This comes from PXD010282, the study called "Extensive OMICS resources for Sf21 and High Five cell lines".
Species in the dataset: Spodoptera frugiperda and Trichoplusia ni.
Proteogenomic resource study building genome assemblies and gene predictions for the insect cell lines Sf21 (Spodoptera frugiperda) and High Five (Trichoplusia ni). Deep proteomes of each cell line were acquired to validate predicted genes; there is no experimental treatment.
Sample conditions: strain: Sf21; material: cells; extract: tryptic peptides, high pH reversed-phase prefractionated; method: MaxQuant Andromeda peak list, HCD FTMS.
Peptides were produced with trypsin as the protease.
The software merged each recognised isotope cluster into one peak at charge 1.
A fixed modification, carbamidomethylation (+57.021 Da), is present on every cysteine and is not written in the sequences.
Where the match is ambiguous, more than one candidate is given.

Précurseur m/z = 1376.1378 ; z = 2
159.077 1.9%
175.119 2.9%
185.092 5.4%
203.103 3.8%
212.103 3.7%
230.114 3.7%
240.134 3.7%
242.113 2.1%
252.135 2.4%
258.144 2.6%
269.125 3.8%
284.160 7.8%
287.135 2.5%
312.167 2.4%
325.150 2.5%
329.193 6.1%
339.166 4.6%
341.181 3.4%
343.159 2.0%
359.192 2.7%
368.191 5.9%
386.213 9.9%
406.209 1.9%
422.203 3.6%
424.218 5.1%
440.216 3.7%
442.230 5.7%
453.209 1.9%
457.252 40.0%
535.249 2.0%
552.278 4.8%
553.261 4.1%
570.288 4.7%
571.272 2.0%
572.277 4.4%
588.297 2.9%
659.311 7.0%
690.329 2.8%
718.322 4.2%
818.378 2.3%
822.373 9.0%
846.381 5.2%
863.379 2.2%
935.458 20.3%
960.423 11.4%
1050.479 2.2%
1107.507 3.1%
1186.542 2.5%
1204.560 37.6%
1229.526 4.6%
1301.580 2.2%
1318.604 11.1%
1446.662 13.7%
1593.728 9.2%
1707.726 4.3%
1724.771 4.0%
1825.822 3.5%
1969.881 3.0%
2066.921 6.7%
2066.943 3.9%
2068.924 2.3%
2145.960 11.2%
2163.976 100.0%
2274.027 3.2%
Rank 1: TTVGTQPPGSTMFGANPGDIYSDAGPGR
Estimated confidence: firm, 99%
Mods: none | Monoisotopic mass: 2750.2606 Da | Matched intensity: 85% | Cleavages seen: 21 of 27 | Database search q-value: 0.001 | From protein: OCIA domain-containing protein 1 isoform X1 (LOC118268843, A0A9R0D469) | Neutral mass: 2750.261 Da | Residues the ladder does not order: V3-G4, T5-Q6, G9-S10, G14-A15, P26-G27
Assigned peaks: 175.119 [y1], 329.193 [y3], 386.213 [y4], 457.252 [y5], 572.277 [y6], 659.311 [y7], 822.373 [y8], 935.458 [y9], 1050.479 [y10], 1107.507 [y11], 1204.560 [y12], 1318.604 [y13], 1446.662 [y15], 1593.728 [y16], 1724.771 [y17], 1825.822 [y18], 1969.881 [y20], 2066.921 [y21], 2163.976 [y22], 203.103 [b2], 359.192 [b4], 588.297 [b6], 312.167 [y3-NH3], 1186.542 [y12-H2O], 1301.580 [y13-NH3], 2145.960 [y22-H2O], 2274.027 [y23-H2O], 185.092 [b2-H2O], 284.160 [b3-H2O], 341.181 [b4-H2O], 442.230 [b5-H2O], 570.288 [b6-H2O], 571.272 [b6-NH3], 159.077 [internal-GT], 212.103 [internal-NP], 230.114 [internal-TQ], 240.134 [internal-TVG-H2O], 242.113 [internal-PGS], 252.135 [internal-PPG], 258.144 [internal-TVG], 269.125 [internal-NPG], 287.135 [internal-GTQ], 339.166 [internal-PPGS], 343.159 [internal-PGST], 424.218 [internal-TQPP], 440.216 [internal-PPGST]